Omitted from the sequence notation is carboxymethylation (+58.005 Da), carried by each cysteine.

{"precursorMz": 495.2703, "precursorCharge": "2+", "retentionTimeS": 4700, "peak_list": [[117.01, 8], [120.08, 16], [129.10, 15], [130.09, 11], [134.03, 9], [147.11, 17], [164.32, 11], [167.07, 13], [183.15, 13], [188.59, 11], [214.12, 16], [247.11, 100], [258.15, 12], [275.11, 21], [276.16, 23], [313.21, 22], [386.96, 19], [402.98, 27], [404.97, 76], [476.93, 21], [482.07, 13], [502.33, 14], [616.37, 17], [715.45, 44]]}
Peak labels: {"147.11": "y1 +K", "276.16": "y2 +E", "502.33": "y4 +LI", "616.37": "y5 +N", "715.45": "y6 +V", "275.11": "b2 +CL", "129.10": "y1-H2O", "130.09": "y1-NH3", "258.15": "y2-H2O", "134.03": "a1", "247.11": "a2", "214.12": "int(VN)"}
Sequence: CLVNLIEK [99%]
Modified residues: only the fixed ones
Monoisotopic mass: 988.5263 Da
Error: -0.3 ppm
Backbone bonds with an ion: 5 of 7
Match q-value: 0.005
Measured neutral mass: 988.526 Da
Order not fixed by the main ion series: C1-L2

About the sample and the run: The digest was prepared with trypsin. Acquisition was done on Orbitrap Fusion.